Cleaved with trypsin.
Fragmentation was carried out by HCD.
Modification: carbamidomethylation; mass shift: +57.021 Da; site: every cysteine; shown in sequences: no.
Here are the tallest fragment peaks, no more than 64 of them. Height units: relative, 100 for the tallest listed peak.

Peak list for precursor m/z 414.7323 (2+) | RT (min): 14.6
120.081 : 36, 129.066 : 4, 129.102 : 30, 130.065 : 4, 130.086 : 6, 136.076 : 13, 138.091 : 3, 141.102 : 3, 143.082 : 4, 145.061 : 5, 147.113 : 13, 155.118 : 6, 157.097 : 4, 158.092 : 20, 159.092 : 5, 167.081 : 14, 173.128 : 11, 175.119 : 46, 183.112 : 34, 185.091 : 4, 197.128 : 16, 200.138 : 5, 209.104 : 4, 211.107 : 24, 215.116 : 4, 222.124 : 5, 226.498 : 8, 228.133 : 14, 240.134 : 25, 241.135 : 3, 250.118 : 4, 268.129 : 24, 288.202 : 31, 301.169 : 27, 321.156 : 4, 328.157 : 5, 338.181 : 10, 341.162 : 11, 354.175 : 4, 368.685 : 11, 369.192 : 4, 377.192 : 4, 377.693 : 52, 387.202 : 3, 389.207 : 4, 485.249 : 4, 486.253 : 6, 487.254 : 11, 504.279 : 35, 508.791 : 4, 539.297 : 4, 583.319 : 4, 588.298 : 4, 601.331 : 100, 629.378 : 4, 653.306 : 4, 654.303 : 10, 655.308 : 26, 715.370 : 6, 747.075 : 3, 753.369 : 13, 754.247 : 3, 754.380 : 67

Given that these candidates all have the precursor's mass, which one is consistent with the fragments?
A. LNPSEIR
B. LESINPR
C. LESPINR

Answer: A
Count of matched b and y ions: 7 for A, 2 for B and 2 for C.

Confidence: probable
Assignments: 175.12 [y1 +R]; 288.20 [y2 +I]; 504.28 [y4 +SE]; 601.33 [y5 +P]; 301.17 [y5²⁺]; 715.37 [y6 +N]; 228.13 [b2 +LN]; 158.09 [y1-NH3]; 487.25 [y4-NH3]; 583.32 [y5-H2O]; 211.11 [b2-NH3]; 200.14 [a2]